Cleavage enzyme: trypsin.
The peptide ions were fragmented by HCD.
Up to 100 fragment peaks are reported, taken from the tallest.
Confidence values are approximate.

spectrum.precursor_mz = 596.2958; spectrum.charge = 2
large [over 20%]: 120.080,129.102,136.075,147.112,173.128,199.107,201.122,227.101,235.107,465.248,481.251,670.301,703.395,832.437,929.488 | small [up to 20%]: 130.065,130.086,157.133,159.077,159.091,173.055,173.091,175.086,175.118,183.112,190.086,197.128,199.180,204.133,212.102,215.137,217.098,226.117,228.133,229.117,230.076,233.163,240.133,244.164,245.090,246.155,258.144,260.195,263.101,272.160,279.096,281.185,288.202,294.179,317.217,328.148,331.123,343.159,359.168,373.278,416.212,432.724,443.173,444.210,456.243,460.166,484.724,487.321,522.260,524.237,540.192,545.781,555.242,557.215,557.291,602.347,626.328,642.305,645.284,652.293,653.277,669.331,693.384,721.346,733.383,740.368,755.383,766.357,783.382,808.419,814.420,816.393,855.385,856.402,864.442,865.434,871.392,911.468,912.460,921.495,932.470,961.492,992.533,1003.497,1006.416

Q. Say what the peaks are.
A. y1 = 147.11, y2 = 260.20, y3 = 373.28, y4 = 487.32, y5 = 602.35, y6 = 703.40, y7 = 832.44, y8 = 929.49, y8++ = 465.25, b2 = 263.10, y1-H2O = 129.10, y1-NH3 = 130.09, y7-H2O = 814.42, y8-NH3 = 912.46, y8-H2O++ = 456.24, b2-H2O = 245.09, a2 = 235.11, PE-CO internal = 199.11, PE internal = 227.10, NI internal = 228.13, N[+0.9840]N internal = 230.08, PET internal = 328.15, TN[+0.9840]N internal = 331.12, N[+0.9840]NI internal = 343.16, PETN[+0.9840] internal = 443.17, ETN[+0.9840]N internal = 460.17, PETN[+0.9840]N internal = 557.22, PETN[+0.9840]NI internal = 670.30, imm. F = 120.08

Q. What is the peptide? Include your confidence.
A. {"DFPETN[+0.9840]NILK": "probable"}

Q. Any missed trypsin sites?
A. Missed cleavages: none.

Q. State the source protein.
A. GMP synthase [glutamine-hydrolyzing] (GMPS, P49915), residues 458 to 467.